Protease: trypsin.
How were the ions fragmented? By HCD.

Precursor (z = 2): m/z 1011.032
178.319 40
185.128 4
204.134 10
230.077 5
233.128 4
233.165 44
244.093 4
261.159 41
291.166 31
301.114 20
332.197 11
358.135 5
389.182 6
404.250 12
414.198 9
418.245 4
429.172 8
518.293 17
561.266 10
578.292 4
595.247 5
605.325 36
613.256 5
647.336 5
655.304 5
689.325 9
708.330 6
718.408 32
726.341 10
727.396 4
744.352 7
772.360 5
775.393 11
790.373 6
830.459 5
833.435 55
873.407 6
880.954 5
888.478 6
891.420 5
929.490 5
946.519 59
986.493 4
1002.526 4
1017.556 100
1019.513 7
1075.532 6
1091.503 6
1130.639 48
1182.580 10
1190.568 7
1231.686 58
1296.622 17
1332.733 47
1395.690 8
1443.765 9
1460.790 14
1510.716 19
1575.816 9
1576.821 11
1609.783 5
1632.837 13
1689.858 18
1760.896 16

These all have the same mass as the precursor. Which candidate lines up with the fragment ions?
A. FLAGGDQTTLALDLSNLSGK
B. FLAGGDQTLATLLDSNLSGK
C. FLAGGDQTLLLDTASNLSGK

FLAGGDQTTLALDLSNLSGK, labeled A.

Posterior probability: 0.99
Ion assignments:
mz,ion
1017.556,y10
946.519,y9
1231.686,y12
833.435,y8
1130.639,y11
1332.733,y13
233.165,a2
261.159,b2
605.325,y6
718.408,y7
291.166,y3
301.114,internal-GDQ
1689.858,y17
518.293,y5
1760.896,y18
1460.790,y14
1632.837,y16
404.250,y4
1576.821,y15 M+1
332.197,b3
561.266,b6
204.134,y2
1575.816,y15
1443.765,y14-NH3
689.325,b7
790.373,b8
873.407,b9-H2O
1075.532,b11
230.077,internal-GGD
772.360,b8-H2O
880.954,y18^2+
891.420,b9
358.135,internal-GGDQ
929.490,y9-NH3
244.093,internal-DQ
986.493,b10-H2O
Likely interfering peptide: LANDVDVNYMIQTLREE/2 at m/z 1012.00, with b2 185.128, b4 414.198, y5 647.336, y6 775.393, y7 888.478, y8 1019.513, y9 1182.580, y10 1296.622, y11 1395.690, y12 1510.716, y13 1609.783